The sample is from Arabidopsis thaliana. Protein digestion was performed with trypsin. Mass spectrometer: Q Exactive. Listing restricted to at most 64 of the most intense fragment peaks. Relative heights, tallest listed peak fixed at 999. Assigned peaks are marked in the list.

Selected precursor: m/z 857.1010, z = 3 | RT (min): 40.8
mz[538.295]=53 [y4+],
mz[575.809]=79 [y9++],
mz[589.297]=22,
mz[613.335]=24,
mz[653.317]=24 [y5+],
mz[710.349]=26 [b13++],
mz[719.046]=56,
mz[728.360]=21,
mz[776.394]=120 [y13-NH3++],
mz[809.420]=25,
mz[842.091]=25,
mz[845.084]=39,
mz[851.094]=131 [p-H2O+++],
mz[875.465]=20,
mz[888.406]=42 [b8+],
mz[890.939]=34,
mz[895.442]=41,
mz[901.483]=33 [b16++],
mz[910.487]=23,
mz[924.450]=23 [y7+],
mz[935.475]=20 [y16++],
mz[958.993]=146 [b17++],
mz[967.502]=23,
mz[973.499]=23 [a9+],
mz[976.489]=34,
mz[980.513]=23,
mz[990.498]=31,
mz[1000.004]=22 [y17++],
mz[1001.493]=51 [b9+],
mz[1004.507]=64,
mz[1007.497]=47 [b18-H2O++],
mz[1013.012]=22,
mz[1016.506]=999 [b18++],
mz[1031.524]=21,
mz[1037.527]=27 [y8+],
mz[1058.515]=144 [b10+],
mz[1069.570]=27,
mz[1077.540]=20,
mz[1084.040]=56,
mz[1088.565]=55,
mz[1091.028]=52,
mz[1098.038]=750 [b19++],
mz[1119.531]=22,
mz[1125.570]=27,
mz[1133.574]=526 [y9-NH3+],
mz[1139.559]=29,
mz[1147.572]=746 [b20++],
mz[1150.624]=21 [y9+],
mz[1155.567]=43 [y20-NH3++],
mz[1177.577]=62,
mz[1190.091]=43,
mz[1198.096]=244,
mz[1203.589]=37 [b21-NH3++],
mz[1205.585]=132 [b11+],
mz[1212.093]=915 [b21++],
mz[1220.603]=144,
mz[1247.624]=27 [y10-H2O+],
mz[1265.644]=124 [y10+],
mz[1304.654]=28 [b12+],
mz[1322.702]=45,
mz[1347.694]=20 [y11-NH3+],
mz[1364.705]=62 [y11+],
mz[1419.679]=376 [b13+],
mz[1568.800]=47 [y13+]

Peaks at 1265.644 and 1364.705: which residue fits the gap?
The spacing of 99.061 matches valine (V), whose residue mass is 99.068.

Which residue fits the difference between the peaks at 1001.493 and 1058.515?
For a gap of 57.022, the match is glycine (G), with residue mass 57.021.

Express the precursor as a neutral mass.
In daltons, 2568.281, from (m/z − 1.00728) × 3.

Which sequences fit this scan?
1. LEGDRESTLGFVDLLRDDYVEK - 99%

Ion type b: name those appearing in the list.
b8, b9, b10, b11, b12, b13, b16, b17, b18, b19, b20 and b21.

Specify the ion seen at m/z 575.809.
m/z 575.809 is assigned as y9++, that is, the last 9 residues (LLRDDYVEK), charge 2+.